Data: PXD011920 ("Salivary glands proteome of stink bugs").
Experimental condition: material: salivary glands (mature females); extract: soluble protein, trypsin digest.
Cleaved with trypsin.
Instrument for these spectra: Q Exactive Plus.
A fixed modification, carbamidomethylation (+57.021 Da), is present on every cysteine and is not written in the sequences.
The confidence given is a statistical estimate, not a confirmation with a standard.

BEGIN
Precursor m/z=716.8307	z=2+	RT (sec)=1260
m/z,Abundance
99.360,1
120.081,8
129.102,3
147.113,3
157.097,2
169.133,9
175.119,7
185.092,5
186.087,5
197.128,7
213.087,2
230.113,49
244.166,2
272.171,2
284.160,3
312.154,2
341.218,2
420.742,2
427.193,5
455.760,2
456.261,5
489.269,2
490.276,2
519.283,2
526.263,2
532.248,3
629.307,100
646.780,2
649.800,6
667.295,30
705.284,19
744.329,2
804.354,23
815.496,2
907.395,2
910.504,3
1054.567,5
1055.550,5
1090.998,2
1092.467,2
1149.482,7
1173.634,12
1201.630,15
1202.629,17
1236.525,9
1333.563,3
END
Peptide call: VPSGGQYDPPMER, 99%
Modified residues: none; Calculated mass: 1431.6453 Da; Mass error: +1.1 ppm; Bonds covered: 9 of 12; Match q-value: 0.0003; Precursor neutral mass: 1431.647 Da
Ions assigned: 175.12 is y1; 532.25 is y4; 629.31 is y5; 744.33 is y6; 907.40 is y7; 1092.47 is y9; 1149.48 is y10; 1236.53 is y11; 1333.56 is y12; 667.30 is y12^2; 197.13 is b2; 284.16 is b3; 526.26 is b6; 804.35 is b8; 169.13 is a2; 157.10 is internal-PS-CO; 185.09 is internal-PS; 186.09 is internal-GQ; 213.09 is internal-DP; 427.19 is internal-PSGGQ